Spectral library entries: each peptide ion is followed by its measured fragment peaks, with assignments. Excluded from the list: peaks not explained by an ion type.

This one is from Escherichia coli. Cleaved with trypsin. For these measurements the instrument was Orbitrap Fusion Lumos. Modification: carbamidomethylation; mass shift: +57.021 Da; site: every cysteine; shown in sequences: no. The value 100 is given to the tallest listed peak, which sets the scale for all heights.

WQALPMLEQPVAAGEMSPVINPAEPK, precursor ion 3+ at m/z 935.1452
159.092 (43%)[immonium W] 169.097 (8%)[internal PA] 169.134 (39%)[internal PV-CO] 187.071 (10%)[internal GE] 197.128 (25%)[internal PV] 212.103 (8%)[internal NP]
226.155 (11%)[y2-H2O] 229.100 (8%)[internal PM] 244.166 (100%)[y2] 258.108 (11%)[internal EQ] 268.166 (24%)[internal PVA] 284.161 (11%)[internal SPV]
298.119 (17%)[b2-NH3] 298.140 (24%)[internal PAE] 313.187 (8%)[internal QAL] 315.145 (41%)[b2] 339.203 (17%)[internal PVAA] 342.185 (15%)[internal LPM]
355.198 (17%)[y3-H2O] 369.156 (9%)[b3-NH3] 386.182 (82%)[b3] 396.224 (11%)[internal QPVA] 412.182 (24%)[internal NPAE] 424.255 (17%)[internal PVIN]
471.227 (24%)[internal PMLE] 471.271 (16%)[a4] 482.777 (16%)[y9++] 499.266 (27%)[b4] 525.267 (18%)[internal PVAAGE] 541.298 (68%)[y5]
599.286 (43%)[internal PMLEQ] 655.341 (42%)[y6] 727.359 (19%)[b6] 768.424 (28%)[y7] 840.443 (15%)[b7] 867.494 (8%)[y8]
964.545 (94%)[y9] 969.483 (15%)[b8] 1051.578 (43%)[y10] 1080.521 (9%)[b9-NH3] 1097.543 (37%)[b9] 1182.617 (24%)[y11]
1368.681 (26%)[y13] 1439.720 (16%)[y14] 1510.752 (13%)[y15]
P(correct): 99%

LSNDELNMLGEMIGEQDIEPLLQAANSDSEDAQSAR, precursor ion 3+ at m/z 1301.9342
175.119 (20%)[y1] 183.149 (36%)[internal PL-CO] 211.144 (48%)[internal PL] 242.150 (12%)[internal LQ] 244.092 (17%)[internal QD] 246.156 (15%)[y2]
324.228 (27%)[internal PLL] 333.188 (45%)[y3] 359.174 (12%)[internal LNM] 430.156 (16%)[internal GEQD] 431.195 (14%)[internal MLGE] 452.286 (36%)[internal PLLQ]
461.246 (26%)[y4] 523.324 (21%)[internal PLLQA] 532.284 (58%)[y5] 559.235 (17%)[b5] 647.310 (26%)[y6] 672.320 (17%)[b6]
769.335 (20%)[b7-NH3] 776.352 (12%)[y7] 786.362 (19%)[b7] 863.385 (77%)[y8] 886.924 (19%)[y17++] 887.421 (30%)[y17++ 13C]
899.391 (16%)[b8-H2O] 900.378 (24%)[b8-NH3] 917.403 (26%)[b8] 978.411 (39%)[y9] 1013.460 (19%)[b9-NH3] 1030.487 (17%)[b9]
1065.443 (58%)[y10] 1162.461 (15%)[y11-NH3] 1179.484 (71%)[y11] 1199.528 (12%)[b11-NH3] 1216.554 (22%)[b11] 1233.499 (13%)[y12-NH3]
1234.498 (15%)[y12-NH3 13C] 1250.524 (84%)[y12] 1304.537 (18%)[y13-NH3] 1321.557 (100%)[y13] 1347.592 (16%)[b12] 1432.592 (35%)[y14-NH3]
1449.619 (53%)[y14] 1450.612 (55%)[y14 13C] 1562.702 (19%)[y15] 1563.696 (31%)[y15 13C] 1755.817 (12%)[y17-NH3] 1772.839 (53%)[y17]
1773.836 (78%)[y17 13C]
P(correct): 99%